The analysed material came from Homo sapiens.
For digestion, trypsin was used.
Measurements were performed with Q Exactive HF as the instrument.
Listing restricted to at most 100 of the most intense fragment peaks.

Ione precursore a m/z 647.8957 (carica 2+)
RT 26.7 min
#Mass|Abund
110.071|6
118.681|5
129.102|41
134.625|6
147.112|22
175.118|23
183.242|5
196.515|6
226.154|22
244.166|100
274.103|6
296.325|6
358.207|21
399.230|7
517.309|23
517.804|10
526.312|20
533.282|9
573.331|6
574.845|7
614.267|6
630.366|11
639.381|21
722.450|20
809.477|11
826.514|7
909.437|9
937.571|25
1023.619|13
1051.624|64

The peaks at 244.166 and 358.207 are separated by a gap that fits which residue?
That is a gap of 114.041, so it matches asparagine (N) (residue mass 114.043).

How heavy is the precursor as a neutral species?
M = (m/z − 1.00728) × 2 = 1293.777 Da.

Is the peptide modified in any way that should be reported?
No modification to report.

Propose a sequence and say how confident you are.
RLEPIISKNPK - 99%

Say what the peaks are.
244.166 [y2]; 1051.624 [b9]; 129.102 [y1-H2O]; 937.571 [b8]; 517.309 [b9-H2O²⁺]; 226.154 [y2-H2O]; 147.112 [y1]; 639.381 [prec-NH3²⁺]; 358.207 [y3]; 526.312 [b9²⁺]; 722.450 [b6]; 1023.619 [a9]; 809.477 [b7]; 517.804 [b9-NH3²⁺]; 399.230 [b3]; 574.845 [b10²⁺]; 573.331 [y5]

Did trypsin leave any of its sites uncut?
missed=2; after R1 and K8.

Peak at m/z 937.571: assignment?
Peak at m/z 937.571, assigned b8: the first 8 residues (RLEPIISK), charge 1+.

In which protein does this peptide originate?
Aldehyde oxidase (AOX1, Q06278), residues 1109 to 1119.